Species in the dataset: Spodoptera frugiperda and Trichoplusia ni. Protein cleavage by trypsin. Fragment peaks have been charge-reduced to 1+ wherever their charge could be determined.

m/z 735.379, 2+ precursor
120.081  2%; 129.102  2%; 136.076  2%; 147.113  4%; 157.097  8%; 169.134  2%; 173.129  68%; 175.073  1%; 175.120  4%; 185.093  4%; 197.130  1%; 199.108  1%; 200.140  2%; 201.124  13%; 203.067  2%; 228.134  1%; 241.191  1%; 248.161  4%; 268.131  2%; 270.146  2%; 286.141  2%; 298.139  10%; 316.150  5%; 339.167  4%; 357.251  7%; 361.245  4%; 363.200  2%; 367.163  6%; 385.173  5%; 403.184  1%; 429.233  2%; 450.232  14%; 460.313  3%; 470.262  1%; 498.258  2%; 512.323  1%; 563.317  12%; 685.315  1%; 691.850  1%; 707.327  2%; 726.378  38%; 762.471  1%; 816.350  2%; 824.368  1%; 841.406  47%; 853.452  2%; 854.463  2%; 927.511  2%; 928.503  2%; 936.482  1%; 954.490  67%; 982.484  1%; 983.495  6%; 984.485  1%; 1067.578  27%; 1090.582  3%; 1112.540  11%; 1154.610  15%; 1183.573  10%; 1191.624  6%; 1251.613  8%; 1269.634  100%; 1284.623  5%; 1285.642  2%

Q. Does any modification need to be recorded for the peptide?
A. Yes, this peptide carries deamidation on N3.

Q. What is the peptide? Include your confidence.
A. SIN(deam)SILDYISTSR
How sure: 99%
Could also be: n/a

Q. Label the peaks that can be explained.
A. imm. Y 136.076; a2+ 173.129; int. N(deam)S-CO 175.073; y1+ 175.120; b2+ 201.124; int. N(deam)S 203.067; b3-H2O+ 298.139; b3+ 316.150; y3+ 363.200; b4-H2O+ 385.173; b4+ 403.184; int. IN(deam)SI 429.233; y4+ 450.232; b5-H2O+ 498.258; y5+ 563.317; y6+ 726.378; y7+ 841.406; y8-H2O+ 936.482; y8+ 954.490; y9+ 1067.578; y10+ 1154.610; y11-H2O+ 1251.613; y11+ 1269.634